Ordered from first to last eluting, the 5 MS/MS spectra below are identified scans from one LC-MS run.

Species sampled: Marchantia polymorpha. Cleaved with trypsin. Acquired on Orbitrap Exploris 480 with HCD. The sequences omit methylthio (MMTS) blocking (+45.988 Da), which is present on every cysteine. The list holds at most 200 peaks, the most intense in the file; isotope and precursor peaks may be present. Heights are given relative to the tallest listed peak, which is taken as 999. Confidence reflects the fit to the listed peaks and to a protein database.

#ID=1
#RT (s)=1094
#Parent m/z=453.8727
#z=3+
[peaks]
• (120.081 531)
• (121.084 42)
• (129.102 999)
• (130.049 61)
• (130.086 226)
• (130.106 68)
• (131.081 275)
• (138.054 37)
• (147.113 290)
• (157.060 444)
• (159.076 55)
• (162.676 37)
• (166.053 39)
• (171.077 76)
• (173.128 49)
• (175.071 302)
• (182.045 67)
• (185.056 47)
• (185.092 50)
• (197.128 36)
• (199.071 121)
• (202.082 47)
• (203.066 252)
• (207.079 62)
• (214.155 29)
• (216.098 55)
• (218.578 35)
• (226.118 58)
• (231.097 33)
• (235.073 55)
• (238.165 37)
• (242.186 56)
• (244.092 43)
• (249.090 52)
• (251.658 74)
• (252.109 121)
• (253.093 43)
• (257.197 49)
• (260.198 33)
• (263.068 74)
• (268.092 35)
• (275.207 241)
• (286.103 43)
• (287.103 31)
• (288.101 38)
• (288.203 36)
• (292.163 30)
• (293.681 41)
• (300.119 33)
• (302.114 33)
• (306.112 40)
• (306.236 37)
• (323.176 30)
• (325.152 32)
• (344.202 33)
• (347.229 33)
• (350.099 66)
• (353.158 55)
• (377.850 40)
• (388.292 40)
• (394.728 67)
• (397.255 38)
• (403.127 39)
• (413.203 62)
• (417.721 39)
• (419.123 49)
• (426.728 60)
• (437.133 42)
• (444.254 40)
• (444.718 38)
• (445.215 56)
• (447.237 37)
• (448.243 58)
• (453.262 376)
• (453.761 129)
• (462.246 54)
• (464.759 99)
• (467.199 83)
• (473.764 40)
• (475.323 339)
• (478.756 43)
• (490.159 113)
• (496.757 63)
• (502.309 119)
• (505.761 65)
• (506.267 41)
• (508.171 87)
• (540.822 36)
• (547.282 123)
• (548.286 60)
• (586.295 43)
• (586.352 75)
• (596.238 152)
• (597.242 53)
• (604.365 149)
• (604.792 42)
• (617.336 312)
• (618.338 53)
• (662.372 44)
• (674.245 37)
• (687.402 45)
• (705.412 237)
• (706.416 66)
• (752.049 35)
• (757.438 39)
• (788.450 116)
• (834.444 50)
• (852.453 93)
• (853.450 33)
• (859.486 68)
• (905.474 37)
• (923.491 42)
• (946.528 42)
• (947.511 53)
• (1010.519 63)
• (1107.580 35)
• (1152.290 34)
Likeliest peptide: SDM[Oxidation]SAM[Oxidation]TESLKK (confidence 99%)
PTMs: oxidation on M3 and oxidation on M6
Mass error: -7.0 ppm
Bonds covered: 10 of 11
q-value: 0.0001
Source protein: KRR-R motif-containing protein 1 (AXG93_4689s1300, A0A176WM02)
Position in protein: 352-363
Organism: Marchantia polymorpha
Observed mass: 1358.596 Da
Peak identities:
129.10 y1-H2O
130.09 y1-NH3
130.11 y1-H2O M+1
147.11 y1
175.07 a2
185.06 b2-H2O
203.07 b2
238.17 y4++
257.20 y2-H2O
275.21 y2
286.10 b3-CH4SO
288.10 internal M[Oxidation]SA-H2O
293.68 y5-H2O++
306.11 internal M[Oxidation]SA
344.20 y6-H2O++
350.10 b3
388.29 y3
394.73 y7-CH4SO++
417.72 y7-H2O++
419.12 b4-H2O
426.73 y7++
437.13 b4
462.25 y8++
473.76 y9-CH4SO++
475.32 y4
490.16 b5-H2O
496.76 y9-H2O++
505.76 y9++
506.27 y9++ M+1
508.17 b5
586.35 y5-H2O
604.37 y5
687.40 y6-H2O
705.41 y6
706.42 y6 M+1
788.45 y7-CH4SO
834.44 y7-H2O
852.45 y7
853.45 y7 M+1
859.49 y8-CH4SO
905.47 y8-H2O
923.49 y8
1010.52 y9

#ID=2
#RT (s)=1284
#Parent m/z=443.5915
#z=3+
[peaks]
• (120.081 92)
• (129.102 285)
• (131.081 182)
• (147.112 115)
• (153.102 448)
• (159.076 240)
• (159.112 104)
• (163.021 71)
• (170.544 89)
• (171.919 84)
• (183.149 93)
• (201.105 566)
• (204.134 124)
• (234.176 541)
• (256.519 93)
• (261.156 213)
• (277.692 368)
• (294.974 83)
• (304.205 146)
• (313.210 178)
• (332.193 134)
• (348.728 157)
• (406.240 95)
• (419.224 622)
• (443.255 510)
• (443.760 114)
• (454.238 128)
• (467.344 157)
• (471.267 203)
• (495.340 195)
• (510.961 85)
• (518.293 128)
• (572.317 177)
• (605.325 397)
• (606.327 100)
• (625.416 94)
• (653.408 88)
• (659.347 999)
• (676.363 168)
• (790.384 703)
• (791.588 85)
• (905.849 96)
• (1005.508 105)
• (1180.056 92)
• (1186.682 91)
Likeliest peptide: RKPLSAASVSAGGK (confidence 99%)
PTMs: none
Mass error: -3.4 ppm
Bonds covered: 9 of 13
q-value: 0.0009
Source protein: Autophagy-related protein 13 N-terminal domain-containing protein (AXG93_3016s1330, A0A176WC37)
Position in protein: 159-172
Organism: Marchantia polymorpha
Observed mass: 1327.753 Da
Peak identities:
129.10 y1-H2O
131.08 y3++
147.11 y1
204.13 y2
261.16 y3
332.19 y4
406.24 b8++
419.22 y5
467.34 a4
495.34 b4
518.29 y6
605.33 y7
606.33 y7 M+1
625.42 a6
653.41 b6
676.36 y8

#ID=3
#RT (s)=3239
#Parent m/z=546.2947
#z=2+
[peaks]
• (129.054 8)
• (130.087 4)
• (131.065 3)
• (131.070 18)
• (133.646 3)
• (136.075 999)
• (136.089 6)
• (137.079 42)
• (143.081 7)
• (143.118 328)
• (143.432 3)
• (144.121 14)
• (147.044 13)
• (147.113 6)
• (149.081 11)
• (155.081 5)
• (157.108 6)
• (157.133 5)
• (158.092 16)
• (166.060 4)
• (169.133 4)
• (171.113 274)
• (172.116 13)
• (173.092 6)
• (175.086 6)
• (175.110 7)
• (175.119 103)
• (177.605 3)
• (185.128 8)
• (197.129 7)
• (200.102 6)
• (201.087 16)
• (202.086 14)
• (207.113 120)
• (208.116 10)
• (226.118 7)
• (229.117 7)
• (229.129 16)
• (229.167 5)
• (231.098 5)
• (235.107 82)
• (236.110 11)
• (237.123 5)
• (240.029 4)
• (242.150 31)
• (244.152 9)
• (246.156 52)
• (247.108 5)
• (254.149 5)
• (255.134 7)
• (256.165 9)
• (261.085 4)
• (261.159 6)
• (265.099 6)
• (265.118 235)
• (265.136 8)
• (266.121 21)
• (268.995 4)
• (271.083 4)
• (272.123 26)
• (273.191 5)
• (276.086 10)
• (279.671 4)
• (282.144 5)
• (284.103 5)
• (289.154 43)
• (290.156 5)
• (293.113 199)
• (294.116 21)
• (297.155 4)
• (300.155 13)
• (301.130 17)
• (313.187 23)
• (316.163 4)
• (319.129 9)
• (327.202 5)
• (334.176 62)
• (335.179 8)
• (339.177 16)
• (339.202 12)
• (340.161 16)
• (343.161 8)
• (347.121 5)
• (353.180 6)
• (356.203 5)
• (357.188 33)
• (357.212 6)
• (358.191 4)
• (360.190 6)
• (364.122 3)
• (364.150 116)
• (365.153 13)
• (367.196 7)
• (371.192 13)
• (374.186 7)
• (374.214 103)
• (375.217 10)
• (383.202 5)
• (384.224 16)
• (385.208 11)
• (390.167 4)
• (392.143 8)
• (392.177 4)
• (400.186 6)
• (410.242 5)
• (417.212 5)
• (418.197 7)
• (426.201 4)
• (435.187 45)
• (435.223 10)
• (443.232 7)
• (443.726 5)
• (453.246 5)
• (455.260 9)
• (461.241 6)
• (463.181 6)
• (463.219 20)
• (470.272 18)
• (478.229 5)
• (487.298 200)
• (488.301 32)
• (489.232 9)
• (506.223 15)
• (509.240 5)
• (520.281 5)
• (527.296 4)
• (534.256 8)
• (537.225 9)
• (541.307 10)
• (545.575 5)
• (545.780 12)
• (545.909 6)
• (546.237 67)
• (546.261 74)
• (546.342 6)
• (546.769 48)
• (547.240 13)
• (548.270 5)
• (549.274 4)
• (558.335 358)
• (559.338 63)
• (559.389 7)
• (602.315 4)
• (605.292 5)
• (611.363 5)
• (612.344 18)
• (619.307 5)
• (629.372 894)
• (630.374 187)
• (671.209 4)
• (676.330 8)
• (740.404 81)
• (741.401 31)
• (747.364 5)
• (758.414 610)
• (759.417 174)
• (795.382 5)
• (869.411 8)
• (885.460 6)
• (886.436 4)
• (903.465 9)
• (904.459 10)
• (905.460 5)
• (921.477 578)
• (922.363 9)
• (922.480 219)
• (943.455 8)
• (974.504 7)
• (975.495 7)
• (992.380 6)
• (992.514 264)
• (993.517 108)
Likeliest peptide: VAYEAALQAR (confidence 99%)
PTMs: none
Mass error: -2.1 ppm
Bonds covered: 9 of 9
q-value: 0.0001
Observed mass: 1090.575 Da
Peak identities:
136.08 Y immonium
137.08 Y immonium M+1
143.08 internal AA
143.12 a2
144.12 a2 M+1
157.11 y1-H2O
157.13 internal AL-CO
158.09 y1-NH3
171.11 b2
172.12 b2 M+1
173.09 internal EA-CO
175.12 y1
185.13 internal AL
200.10 internal QA
201.09 internal EA
207.11 internal AY-CO
208.12 internal AY-CO M+1
229.13 y2-NH3
235.11 internal AY
236.11 internal AY M+1
242.15 internal LQ
246.16 y2
256.17 internal AAL
265.12 internal YE-CO
266.12 internal YE-CO M+1
272.12 internal EAA
279.67 y5++
293.11 internal YE
294.12 internal YE M+1
313.19 internal ALQ
316.16 b3-H2O
334.18 b3
335.18 b3 M+1
356.20 y3-H2O
357.19 y3-NH3
358.19 y3-NH3 M+1
364.15 internal AYE
365.15 internal AYE M+1
374.21 y3
375.22 y3 M+1
384.22 internal AALQ
385.21 internal EAAL
435.19 internal AYEA
435.22 a4
461.24 y8++
463.22 b4
470.27 y4-NH3
487.30 y4
488.30 y4 M+1
534.26 b5
541.31 y5-NH3
558.34 y5
559.34 y5 M+1
605.29 b6
612.34 y6-NH3
629.37 y6
630.37 y6 M+1
740.40 y7-H2O
741.40 y7-H2O M+1
758.41 y7
759.42 y7 M+1
903.47 y8-H2O
904.46 y8-NH3
905.46 y8-NH3 M+1
921.48 y8
922.48 y8 M+1
974.50 y9-H2O
975.50 y9-NH3
992.51 y9
993.52 y9 M+1

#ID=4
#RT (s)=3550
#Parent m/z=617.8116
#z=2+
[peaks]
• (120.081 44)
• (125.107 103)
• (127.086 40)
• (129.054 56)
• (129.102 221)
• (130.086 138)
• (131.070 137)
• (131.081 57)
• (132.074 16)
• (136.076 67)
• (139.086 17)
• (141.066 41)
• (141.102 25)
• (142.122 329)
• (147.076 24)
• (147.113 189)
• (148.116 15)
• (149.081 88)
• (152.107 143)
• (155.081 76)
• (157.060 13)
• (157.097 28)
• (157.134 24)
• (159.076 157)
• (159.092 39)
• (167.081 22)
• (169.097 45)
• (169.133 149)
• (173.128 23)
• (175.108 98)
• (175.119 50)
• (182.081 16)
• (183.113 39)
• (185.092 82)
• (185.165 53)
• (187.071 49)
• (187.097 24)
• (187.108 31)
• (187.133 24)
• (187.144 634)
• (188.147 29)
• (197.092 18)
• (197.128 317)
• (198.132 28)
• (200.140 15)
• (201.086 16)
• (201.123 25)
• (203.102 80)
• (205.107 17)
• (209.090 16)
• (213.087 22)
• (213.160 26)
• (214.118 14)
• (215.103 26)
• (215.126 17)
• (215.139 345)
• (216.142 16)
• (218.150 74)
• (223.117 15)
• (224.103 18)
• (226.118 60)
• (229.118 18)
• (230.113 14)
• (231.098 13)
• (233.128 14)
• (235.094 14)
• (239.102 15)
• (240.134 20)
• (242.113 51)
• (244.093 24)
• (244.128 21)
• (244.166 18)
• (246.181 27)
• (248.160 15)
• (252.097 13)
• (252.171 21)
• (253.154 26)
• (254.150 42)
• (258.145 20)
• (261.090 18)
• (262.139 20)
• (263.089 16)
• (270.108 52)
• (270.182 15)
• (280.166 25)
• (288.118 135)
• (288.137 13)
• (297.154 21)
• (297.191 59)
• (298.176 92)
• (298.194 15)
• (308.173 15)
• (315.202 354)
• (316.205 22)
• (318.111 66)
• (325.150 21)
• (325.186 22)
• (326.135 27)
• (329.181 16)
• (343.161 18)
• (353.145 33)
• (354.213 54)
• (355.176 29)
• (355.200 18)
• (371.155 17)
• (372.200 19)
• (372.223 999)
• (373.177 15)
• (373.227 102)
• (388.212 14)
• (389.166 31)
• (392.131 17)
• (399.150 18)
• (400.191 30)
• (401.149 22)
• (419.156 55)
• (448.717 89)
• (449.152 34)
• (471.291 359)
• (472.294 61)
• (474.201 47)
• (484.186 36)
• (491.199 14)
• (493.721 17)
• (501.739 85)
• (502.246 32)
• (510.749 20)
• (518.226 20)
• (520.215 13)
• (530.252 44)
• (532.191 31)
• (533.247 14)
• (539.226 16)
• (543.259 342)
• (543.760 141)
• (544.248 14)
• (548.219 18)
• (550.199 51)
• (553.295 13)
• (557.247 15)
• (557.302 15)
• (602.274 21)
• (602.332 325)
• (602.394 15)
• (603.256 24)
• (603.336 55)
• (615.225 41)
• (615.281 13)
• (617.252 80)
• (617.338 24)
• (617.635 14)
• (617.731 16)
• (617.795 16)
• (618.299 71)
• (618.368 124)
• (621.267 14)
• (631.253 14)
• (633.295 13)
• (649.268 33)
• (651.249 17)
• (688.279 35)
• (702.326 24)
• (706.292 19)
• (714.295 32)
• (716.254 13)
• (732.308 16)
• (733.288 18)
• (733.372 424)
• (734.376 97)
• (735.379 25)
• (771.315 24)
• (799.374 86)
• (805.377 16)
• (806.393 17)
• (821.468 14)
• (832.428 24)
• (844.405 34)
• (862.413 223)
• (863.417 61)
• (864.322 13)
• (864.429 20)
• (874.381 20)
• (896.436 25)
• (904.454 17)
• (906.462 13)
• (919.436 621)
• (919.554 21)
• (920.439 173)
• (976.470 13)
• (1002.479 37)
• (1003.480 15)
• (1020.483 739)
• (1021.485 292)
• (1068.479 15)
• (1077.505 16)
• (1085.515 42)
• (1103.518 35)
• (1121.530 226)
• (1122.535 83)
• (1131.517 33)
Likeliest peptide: LTTGEMMVGPAK (confidence 99%)
PTMs: none
Mass error: -0.9 ppm
Bonds covered: 11 of 11
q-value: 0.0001
Source protein: ABC transporter domain-containing protein (AXG93_2121s1060, A0A176WCN8)
Position in protein: 341-352
Organism: Marchantia polymorpha
Observed mass: 1233.609 Da
Peak identities:
127.09 internal GP-CO
129.10 y1-H2O
130.09 y1-NH3
131.08 internal TG-CO
141.07 internal TG-H2O
141.10 internal PA-CO
147.11 y1
148.12 y1 M+1
155.08 internal GP
157.10 internal VG
159.08 internal TG
169.10 internal PA
175.11 internal TT-CO
185.09 internal TT-H2O
187.07 internal GE
187.14 a2
188.15 a2 M+1
197.13 b2-H2O
198.13 b2-H2O M+1
200.14 y2-H2O
201.12 y2-NH3
203.10 internal TT
215.14 b2
216.14 b2 M+1
218.15 y2
226.12 internal GPA
235.09 internal MM-CO
254.15 internal VGP
261.09 internal EM
263.09 internal MM
270.11 internal TGE-H2O
288.12 internal TGE
288.14 internal MVG
297.19 y3-H2O
298.18 b3-H2O
298.19 y3-H2O M+1
315.20 y3
316.21 y3 M+1
318.11 internal GEM
325.19 internal VGPA
354.21 y4-H2O
355.20 b4-H2O
372.22 y4
373.23 y4 M+1
389.17 internal TTGE
392.13 internal EMM
419.16 internal TGEM
449.15 internal GEMM
471.29 y5
472.29 y5 M+1
491.20 internal EMMV
501.74 y10-H2O++
502.25 y10-H2O++ M+1
510.75 y10++
602.33 y6
603.34 y6 M+1
615.28 b6-H2O
633.30 b6
733.37 y7
734.38 y7 M+1
735.38 y7 M+2
844.41 y8-H2O
862.41 y8
863.42 y8 M+1
919.44 y9
920.44 y9 M+1
1002.48 y10-H2O
1003.48 y10-H2O M+1
1020.48 y10
1021.49 y10 M+1
1103.52 y11-H2O
1121.53 y11
1122.54 y11 M+1

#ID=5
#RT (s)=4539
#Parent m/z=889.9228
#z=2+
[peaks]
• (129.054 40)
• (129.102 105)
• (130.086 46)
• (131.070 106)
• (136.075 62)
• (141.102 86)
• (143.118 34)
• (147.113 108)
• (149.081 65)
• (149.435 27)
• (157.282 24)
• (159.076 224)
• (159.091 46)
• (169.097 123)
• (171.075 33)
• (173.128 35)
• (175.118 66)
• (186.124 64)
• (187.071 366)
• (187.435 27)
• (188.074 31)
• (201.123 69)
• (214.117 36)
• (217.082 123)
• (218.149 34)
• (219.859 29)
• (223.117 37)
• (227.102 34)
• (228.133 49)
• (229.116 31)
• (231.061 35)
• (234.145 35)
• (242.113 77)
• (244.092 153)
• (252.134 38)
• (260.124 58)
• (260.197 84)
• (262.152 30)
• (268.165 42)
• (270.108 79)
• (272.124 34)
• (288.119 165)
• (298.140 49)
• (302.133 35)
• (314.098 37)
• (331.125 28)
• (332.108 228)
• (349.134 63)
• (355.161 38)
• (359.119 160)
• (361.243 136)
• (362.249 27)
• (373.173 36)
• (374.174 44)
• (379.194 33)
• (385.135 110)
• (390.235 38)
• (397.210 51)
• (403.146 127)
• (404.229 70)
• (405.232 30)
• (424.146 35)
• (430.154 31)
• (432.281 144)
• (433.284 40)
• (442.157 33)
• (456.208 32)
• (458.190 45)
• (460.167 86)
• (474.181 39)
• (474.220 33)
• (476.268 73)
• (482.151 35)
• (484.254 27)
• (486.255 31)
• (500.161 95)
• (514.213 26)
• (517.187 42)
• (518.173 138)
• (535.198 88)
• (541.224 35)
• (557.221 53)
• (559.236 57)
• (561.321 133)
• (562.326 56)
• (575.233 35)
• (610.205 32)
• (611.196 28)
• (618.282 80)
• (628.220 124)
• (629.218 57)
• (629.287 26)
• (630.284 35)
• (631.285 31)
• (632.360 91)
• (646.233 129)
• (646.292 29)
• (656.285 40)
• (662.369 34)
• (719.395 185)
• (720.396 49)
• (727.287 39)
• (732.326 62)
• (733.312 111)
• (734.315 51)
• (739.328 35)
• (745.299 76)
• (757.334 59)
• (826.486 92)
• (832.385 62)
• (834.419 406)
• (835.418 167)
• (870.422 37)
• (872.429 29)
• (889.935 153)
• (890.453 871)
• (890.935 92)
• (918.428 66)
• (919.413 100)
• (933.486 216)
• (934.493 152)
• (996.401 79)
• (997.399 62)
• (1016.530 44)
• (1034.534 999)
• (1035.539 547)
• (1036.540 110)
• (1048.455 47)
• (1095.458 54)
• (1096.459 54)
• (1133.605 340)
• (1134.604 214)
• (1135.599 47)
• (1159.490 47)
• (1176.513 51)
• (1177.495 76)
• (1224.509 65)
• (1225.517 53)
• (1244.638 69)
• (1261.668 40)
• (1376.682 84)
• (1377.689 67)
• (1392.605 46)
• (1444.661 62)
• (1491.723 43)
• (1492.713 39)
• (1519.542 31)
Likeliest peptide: DATDDQVTVDSAEATLK (confidence 90%)
PTMs: none
Mass error: +5.2 ppm
Bonds covered: 15 of 16
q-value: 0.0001
Observed mass: 1777.831 Da
Peak identities:
129.10 y1-H2O
130.09 y1-NH3
147.11 y1
159.08 a2
173.13 internal VT-CO
187.07 b2
188.07 b2 M+1
201.12 internal VT
217.08 internal TD
228.13 internal QV
231.06 internal DD
244.09 internal DQ
260.12 a3
260.20 y2
270.11 b3-H2O
272.12 internal AEA
288.12 b3
302.13 internal VDS
314.10 internal TDD-H2O
332.11 internal TDD
359.12 internal DDQ
361.24 y3
362.25 y3 M+1
373.17 internal VDSA
385.14 b4-H2O
403.15 b4
432.28 y4
433.28 y4 M+1
458.19 internal DDQV
460.17 internal TDDQ
500.16 b5-H2O
518.17 b5
561.32 y5
562.33 y5 M+1
628.22 b6-H2O
629.22 b6-H2O M+1
632.36 y6
646.23 b6
719.40 y7
720.40 y7 M+1
727.29 b7-H2O
745.30 b7
834.42 y8
835.42 y8 M+1
933.49 y9
934.49 y9 M+1
1016.53 y10-H2O
1034.53 y10
1035.54 y10 M+1
1036.54 y10 M+2
1133.61 y11
1134.60 y11 M+1
1135.60 y11 M+2
1244.64 y12-NH3
1261.67 y12
1376.68 y13
1377.69 y13 M+1
1491.72 y14